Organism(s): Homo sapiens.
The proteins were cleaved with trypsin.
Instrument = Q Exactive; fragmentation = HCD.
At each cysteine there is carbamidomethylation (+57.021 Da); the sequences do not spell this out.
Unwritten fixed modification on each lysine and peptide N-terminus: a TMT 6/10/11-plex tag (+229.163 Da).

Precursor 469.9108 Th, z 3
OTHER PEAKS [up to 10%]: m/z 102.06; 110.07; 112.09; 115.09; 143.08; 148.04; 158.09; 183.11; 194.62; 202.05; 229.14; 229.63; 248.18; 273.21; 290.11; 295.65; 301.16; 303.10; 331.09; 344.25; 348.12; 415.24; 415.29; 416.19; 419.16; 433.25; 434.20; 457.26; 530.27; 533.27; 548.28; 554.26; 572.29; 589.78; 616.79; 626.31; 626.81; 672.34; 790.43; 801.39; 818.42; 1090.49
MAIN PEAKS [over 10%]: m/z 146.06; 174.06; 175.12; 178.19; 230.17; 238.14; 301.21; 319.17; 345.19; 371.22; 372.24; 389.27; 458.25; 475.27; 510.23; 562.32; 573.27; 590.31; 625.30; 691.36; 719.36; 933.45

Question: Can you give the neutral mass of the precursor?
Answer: 1406.711 Da, the result of (m/z minus 1.00728) times 3.

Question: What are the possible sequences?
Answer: AAW[Dioxidation]EVDSGRR (very likely, 90%)

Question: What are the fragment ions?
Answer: E immonium (102.06), R-NH3 immonium (112.09), y1-NH3 (158.09), y1 (175.12), y3 2+ (194.62), y4-H2O 2+ (229.14), y4-NH3 2+ (229.63), intact tag (230.17), y4 2+ (238.14), a1 (273.21), internal AW[Dioxidation] (290.11), y5 2+ (295.65), internal SGR (301.16), b1 (301.21), a2 (344.25), y6 2+ (345.19), internal W[Dioxidation]E (348.12), y3-NH3 (371.22), b2 (372.24), internal DSGR (416.19), internal AW[Dioxidation]E (419.16), y4-H2O (457.26), y4-NH3 (458.25), y4 (475.27), y8-NH3 2+ (510.23), y9 2+ (554.26), a3 (562.32), y5-H2O (572.29), y5-NH3 (573.27), b3 (590.31), y6-NH3 (672.34), a4 (691.36), b4 (719.36), a5 (790.43), y7-NH3 (801.39), b5 (818.42), b6 (933.45), y9-NH3 (1090.49)

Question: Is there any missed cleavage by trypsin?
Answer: Yes, 1; the enzyme did not cut after R9.

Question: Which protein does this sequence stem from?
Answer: Medium-chain specific acyl-CoA dehydrogenase, mitochondrial (ACADM, P11310), residues 340 to 349.

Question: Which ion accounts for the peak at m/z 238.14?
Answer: For m/z 238.14, the assignment is y4 2+: the last 4 residues (SGRR), charge 2+.

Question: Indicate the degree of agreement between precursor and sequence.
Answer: Since the calculated m/z is 469.9108, the error works out to 0.0 ppm.